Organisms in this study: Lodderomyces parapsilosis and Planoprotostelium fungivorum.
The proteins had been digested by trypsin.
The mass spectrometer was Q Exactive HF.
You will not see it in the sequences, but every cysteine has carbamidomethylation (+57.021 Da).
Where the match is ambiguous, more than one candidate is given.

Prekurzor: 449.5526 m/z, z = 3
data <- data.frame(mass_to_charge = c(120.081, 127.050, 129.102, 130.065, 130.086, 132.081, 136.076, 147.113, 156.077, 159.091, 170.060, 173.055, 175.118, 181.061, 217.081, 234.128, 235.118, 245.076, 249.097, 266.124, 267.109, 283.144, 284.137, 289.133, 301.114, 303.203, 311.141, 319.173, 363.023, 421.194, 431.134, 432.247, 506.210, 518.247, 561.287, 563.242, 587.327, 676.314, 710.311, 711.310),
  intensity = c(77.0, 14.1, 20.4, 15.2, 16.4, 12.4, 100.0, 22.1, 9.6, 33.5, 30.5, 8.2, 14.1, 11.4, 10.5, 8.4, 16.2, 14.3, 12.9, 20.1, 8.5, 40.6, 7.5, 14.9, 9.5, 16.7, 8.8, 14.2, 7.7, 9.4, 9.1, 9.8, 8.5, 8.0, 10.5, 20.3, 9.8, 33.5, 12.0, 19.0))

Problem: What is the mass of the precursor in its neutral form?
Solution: 1345.636 Da, where the mass equals 3 times (m/z − 1.00728).

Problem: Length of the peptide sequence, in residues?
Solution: The peptide has 13 residues.

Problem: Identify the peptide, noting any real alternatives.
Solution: {"GDQVSALDEEGVK": 0.99}

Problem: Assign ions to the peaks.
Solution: 129.102 y1-H2O, 130.086 y1-NH3, 147.113 y1, 173.055 b2, 301.114 b3, 303.203 y3, 432.247 y4, 561.287 y5, 676.314 y6

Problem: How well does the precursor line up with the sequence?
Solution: Referenced to the computed m/z of 449.5527, the error is -0.1 ppm.

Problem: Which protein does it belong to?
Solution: Ice nucleation protein (PROFUN_00189, A0A2P6P0Y4, Planoprotostelium fungivorum), residues 760 to 772.

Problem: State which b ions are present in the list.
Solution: b2 and b3.

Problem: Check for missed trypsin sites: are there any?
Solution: None present.